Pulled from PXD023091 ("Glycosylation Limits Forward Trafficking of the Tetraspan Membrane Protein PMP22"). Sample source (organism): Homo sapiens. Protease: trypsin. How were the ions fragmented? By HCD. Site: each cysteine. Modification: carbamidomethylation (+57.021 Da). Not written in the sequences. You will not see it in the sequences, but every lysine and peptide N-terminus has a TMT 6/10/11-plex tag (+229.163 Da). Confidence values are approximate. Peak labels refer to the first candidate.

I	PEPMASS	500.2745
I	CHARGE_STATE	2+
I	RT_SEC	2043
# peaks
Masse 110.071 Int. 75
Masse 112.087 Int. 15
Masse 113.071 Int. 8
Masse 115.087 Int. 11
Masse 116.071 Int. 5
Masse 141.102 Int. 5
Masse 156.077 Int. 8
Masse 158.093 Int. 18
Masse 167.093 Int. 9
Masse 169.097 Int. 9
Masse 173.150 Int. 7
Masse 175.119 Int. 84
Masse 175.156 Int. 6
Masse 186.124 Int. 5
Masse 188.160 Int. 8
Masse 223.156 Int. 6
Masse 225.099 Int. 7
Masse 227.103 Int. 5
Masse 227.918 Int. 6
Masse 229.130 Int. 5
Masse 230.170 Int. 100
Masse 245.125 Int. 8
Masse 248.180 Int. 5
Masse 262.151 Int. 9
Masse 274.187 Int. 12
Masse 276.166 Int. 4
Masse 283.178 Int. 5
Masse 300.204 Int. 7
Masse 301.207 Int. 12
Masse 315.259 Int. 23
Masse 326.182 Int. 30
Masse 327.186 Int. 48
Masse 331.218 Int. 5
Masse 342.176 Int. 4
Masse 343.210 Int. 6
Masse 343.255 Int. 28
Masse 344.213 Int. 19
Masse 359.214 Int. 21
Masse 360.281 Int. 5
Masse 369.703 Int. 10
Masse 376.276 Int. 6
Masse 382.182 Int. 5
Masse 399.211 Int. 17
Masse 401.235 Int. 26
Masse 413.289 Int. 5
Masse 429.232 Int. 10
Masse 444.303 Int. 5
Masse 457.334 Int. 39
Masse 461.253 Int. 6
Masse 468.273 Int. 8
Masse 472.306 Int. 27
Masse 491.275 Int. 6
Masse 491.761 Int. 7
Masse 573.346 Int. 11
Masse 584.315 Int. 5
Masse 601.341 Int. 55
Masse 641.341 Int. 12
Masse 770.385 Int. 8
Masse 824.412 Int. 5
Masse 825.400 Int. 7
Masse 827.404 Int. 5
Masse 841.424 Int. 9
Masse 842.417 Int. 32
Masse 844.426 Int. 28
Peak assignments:
175.119: y1
262.151: y2
584.315: y6
641.341: b5
158.093: y1-NH3
245.125: y2-NH3
342.176: y3-NH3
491.275: precursor-H2O++
491.761: precursor-NH3++
112.087: imm R-NH3
230.170: tag ion
Candidate: GEPGAPSR, fairly high
Elemental formula: C39[13C]4H71N12[15N]O14; Matched intensity: 27%; Backbone bonds with an ion: 4 of 7; Source protein: Uncharacterized protein C6orf47 (C6orf47, O95873); Protein's organism: Homo sapiens; Observed mass: 998.534 Da